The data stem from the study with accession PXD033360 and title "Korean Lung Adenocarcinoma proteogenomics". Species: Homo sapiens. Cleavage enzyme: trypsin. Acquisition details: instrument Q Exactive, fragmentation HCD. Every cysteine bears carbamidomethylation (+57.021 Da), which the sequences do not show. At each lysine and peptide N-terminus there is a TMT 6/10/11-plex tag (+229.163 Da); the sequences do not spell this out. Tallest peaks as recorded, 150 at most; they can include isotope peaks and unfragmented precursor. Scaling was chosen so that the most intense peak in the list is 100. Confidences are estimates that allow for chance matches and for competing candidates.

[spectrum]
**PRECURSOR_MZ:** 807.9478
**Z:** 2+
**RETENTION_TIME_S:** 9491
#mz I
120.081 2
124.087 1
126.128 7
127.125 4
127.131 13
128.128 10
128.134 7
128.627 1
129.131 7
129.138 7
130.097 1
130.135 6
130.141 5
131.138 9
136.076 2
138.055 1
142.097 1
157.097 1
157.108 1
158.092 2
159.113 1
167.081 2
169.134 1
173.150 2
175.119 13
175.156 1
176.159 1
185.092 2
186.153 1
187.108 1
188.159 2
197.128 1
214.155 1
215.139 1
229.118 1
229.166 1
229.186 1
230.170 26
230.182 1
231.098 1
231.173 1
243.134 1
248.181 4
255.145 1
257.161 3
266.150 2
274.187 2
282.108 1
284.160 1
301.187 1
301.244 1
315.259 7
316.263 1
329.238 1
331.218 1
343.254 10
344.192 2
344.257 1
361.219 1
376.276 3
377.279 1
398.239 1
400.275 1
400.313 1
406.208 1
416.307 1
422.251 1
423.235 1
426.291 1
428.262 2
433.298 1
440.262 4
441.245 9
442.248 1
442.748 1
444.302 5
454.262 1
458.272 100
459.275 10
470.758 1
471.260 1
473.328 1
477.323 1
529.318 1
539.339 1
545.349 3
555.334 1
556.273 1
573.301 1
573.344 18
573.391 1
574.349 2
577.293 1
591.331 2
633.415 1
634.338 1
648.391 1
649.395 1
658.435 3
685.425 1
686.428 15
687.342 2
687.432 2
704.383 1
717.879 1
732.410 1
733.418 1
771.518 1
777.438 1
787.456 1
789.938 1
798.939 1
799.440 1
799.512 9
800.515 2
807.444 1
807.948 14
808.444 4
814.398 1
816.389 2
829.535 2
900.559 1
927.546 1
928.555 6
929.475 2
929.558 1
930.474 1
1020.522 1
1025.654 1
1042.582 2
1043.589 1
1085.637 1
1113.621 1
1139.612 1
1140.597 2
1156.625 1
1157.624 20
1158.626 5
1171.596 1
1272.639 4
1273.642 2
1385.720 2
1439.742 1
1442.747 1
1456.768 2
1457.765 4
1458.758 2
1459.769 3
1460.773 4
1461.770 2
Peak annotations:
  175.119 y1 +R
  274.187 y2 +V
  361.219 y3 +S
  458.272 y4 +P
  573.301 y5 +D
  687.342 y6 +N
  816.389 y7 +E
  929.475 y8 +L
  1171.596 y10 +EL
  1272.639 y11 +T
  343.254 b1 +L
  444.302 b2 +T
  573.344 b3 +E
  686.428 b4 +L
  799.512 b5 +L
  928.555 b6 +E
  1157.624 b8 +ND
  157.108 y1-18
  158.092 y1-17
  257.161 y2-17
  344.192 y3-17
  440.262 y4-18
  441.245 y4-17
  556.273 y5-17
  577.293 y10-18^2+
  426.291 b2-18
  555.334 b3-18
  1139.612 b8-18
  1140.597 b8-17
  315.259 a1
  416.307 a2
  545.349 a3
  658.435 a4
  771.518 a5
  900.559 a6
  798.939 parent-18^2+
  807.948 parent^2+
  157.097 int PS-28
  159.113 int SV-28
  167.081 int PS-18
  185.092 int PS
  187.108 int SV
  215.139 int EL-28
  231.098 int TE
  243.134 int EL
  266.150 int PSV-18
  284.160 int PSV
  230.170 whole tag
  126.128 reporter ion
  127.125 reporter ion
  127.131 reporter ion
  128.128 reporter ion
  128.134 reporter ion
  129.131 reporter ion
  129.138 reporter ion
  130.135 reporter ion
  130.141 reporter ion
  131.138 reporter ion
  231.173 whole tag 13C
  316.263 a1 13C
  344.257 b1 13C
  442.248 y4-17 13C
  459.275 y4 13C
  574.349 b3 13C
  687.432 b4 13C
  799.440 parent-18^2+ 13C
  800.515 b5 13C
  808.444 parent^2+ 13C
  929.558 b6 13C
  930.474 y8 13C
  1158.626 b8 13C
  1273.642 y11 13C
Proposed sequence: LTELLENDPSVR [secure, 99%]
Modifications: only the fixed ones
Elemental formula: C67[13C]4H120N17[15N]O24
Share of listed intensity explained: 84%
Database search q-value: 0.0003
From protein: Proton-coupled zinc antiporter SLC30A9, mitochondrial (SLC30A9, Q6PML9)
Location: 462-473
Species: Homo sapiens
Order not shown by the fragments: none
Likely also present: VFDPVPVGVTK [z=2] - y1 376.276, y2 477.323, b3 591.331, y4 633.415, b5 787.456, y6 829.535, y8 1025.654